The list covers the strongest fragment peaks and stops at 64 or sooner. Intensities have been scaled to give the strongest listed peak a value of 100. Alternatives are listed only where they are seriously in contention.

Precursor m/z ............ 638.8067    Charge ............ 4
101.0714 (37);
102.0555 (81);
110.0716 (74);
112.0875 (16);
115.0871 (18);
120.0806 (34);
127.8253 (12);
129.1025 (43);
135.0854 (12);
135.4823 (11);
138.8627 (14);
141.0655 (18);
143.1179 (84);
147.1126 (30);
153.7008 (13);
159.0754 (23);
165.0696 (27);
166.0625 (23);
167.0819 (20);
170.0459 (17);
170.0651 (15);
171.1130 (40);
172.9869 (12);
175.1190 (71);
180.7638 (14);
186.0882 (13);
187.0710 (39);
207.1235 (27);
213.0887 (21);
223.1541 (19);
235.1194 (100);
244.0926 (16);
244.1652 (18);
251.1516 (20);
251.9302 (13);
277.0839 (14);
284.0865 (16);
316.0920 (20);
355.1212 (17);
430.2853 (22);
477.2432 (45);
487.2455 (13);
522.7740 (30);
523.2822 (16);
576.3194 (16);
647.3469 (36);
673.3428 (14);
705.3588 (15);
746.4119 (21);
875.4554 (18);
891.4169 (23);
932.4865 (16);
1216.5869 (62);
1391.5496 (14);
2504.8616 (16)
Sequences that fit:
* VAPHLEVEGEM[Oxidation]QGDAALDEDVRR (very likely)
Modified residues: oxidation on M11 | Monoisotopic mass: 2551.1973 Da | Precursor error: +0.2 ppm | Matched intensity: 46% | Bonds covered: 9 of 22 | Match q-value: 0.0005 | Protein: Malic enzyme (NADP) (maeB, Q0KCX7) | Measured neutral mass: 2551.198 Da | Order not shown by the fragments: V1-A2, P3-E6, E10-Q12, G13-D14, A15-D20, V21-R22
Assignments: 101.0714 [Q immonium] | 102.0555 [E immonium] | 110.0716 [H immonium] | 112.0875 [R-NH3 immonium] | 143.1179 [a2] | 171.1130 [b2] | 175.1190 [y1] | 244.0926 [int(GDA)] | 430.2853 [y3] | 477.2432 [int(PHLE)] | 522.7740 [y9^2] | 647.3469 [b6] | 705.3588 [int(PHLEVE)] | 746.4119 [b7] | 875.4554 [b8] | 932.4865 [b9] | 1216.5869 [y11]

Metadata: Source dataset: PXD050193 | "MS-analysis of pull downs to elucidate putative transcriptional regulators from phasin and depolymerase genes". The biological source of the sample is Cupriavidus necator H16. Promoter pull-down assays with crude protein extracts of a Ralstonia eutropha (Cupriavidus necator) H16-derived PHA copolymer-producing strain were used to find putative transcriptional regulators of the phasin gene phaP1 and the depolymerase genes phaZ3 and phaZ5. Extracts came from the growth phase (24 h, basal PHA) and the PHA-accumulation phase (72 h) on canola oil. The sample: strain: Re2058/pCB113 (derived from H16); material: promoter pull-down eluate from crude protein extract; medium: mineral salts medium with canola oil and urea; treatment: promoter DNA pull-down. The digest was prepared with trypsin. The mass spectrometer used for acquisition was Q Exactive HF. Fragment m/z values are singly charged equivalents where a charge could be assigned, and as recorded otherwise.